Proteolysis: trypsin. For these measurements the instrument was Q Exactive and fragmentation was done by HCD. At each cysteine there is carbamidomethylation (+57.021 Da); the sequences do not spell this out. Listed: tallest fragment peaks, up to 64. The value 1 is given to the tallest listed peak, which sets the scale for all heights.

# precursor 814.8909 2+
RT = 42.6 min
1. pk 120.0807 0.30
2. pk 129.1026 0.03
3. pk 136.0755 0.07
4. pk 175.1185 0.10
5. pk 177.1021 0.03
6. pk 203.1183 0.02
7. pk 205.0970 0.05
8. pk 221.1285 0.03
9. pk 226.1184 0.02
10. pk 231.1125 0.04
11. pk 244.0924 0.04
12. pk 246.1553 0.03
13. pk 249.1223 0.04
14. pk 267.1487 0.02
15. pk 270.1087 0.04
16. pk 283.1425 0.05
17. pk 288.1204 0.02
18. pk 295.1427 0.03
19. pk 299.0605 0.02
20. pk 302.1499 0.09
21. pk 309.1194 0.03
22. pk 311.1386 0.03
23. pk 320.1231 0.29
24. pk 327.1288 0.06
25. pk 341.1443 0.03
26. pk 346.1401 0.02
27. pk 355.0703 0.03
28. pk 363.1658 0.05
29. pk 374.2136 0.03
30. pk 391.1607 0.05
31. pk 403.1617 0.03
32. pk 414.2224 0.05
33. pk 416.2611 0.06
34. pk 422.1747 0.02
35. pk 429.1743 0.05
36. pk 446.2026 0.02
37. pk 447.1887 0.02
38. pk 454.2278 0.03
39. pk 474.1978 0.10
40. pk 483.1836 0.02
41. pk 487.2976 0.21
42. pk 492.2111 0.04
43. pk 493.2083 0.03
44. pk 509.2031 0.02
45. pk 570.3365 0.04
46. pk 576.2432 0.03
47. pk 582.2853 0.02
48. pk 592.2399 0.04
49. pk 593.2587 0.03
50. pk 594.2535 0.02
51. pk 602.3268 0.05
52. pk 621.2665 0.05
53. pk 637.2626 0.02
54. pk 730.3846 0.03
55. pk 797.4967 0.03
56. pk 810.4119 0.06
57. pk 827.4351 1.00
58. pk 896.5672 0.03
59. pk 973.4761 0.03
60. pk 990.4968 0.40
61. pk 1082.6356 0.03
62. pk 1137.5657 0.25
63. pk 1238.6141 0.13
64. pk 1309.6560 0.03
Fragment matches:
m/z 175.1185: y1+
m/z 246.1553: y2+
m/z 374.2136: y3+
m/z 487.2976: y4+
m/z 602.3268: y5+
m/z 730.3846: y6+
m/z 827.4351: y7+
m/z 414.2224: y7++
m/z 990.4968: y8+
m/z 1137.5657: y9+
m/z 1238.6141: y10+
m/z 1309.6560: y11+
m/z 205.0970: b2+
m/z 320.1231: b3+
m/z 391.1607: b4+
m/z 492.2111: b5+
m/z 810.4119: y7-NH3+
m/z 973.4761: y8-NH3+
m/z 474.1978: b5-H2O+
m/z 621.2665: b6-H2O+
m/z 177.1021: a2+
m/z 363.1658: a4+
m/z 221.1285: int TF-CO
m/z 226.1184: int PQ
m/z 231.1125: int TF-H2O
m/z 244.0924: int QD
m/z 249.1223: int TF
m/z 270.1087: int DAT-H2O
m/z 283.1425: int FY-CO
m/z 288.1204: int DAT
m/z 311.1386: int FY
m/z 341.1443: int PQD
m/z 454.2278: int PQDL
m/z 582.2853: int PQDLQ
m/z 120.0807: Imm-F
m/z 136.0755: Imm-Y
Suggested sequence: FGDATFYPQDLQAR - 0.99
Elemental formula: C74H105N19O23 | Matched intensity: 80% | Observed mass: 1627.767 Da